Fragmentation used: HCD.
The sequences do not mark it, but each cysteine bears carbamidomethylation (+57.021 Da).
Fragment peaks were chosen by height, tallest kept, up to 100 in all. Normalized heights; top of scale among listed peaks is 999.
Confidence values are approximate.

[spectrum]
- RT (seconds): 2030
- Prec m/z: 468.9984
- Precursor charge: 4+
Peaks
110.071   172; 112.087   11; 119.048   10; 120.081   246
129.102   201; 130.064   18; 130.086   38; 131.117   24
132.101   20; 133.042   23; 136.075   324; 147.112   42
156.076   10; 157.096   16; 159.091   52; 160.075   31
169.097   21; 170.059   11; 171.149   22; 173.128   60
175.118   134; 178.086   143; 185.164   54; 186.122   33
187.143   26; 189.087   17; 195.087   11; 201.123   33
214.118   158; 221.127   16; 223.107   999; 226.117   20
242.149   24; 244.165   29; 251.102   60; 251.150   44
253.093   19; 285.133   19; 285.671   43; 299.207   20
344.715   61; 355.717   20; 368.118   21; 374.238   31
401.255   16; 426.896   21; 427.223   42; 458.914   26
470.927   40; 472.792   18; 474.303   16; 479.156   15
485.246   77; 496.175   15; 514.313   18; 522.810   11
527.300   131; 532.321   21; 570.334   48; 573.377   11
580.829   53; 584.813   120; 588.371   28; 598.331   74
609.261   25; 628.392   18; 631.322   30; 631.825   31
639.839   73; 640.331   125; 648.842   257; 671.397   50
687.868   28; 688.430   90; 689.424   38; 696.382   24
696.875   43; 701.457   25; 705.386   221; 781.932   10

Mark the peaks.
H immonium = 110.071, R-NH3 immonium = 112.087, F immonium = 120.081, int GV-CO = 129.102, Y immonium = 136.075, int GV = 157.096, y1 = 175.118, int GGV = 214.118, a2 = 223.107, int IQ = 242.149, b2 = 251.102, int HI = 251.150, int DH = 253.093, y5++ = 344.715, int DDH = 368.118, y6++ = 401.255, int QDDH = 496.175, int PFLR = 514.313, y8++ = 527.300, y9++ = 584.813, y10-H2O++ = 639.839, y10-NH3++ = 640.331, y10++ = 648.842, y5-NH3 = 671.397, y5 = 688.430, y11-H2O++ = 696.382, y11-NH3++ = 696.875, y11++ = 705.386

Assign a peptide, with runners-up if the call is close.
* SYGGVIQDDHIPFLRR (prob. 0.99)

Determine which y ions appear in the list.
y1, y5, y6, y8, y9, y10 and y11.

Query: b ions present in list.
b2.

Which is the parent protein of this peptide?
Glutaminyl-peptide cyclotransferase (QPCT, Q16769), residues 298 to 313.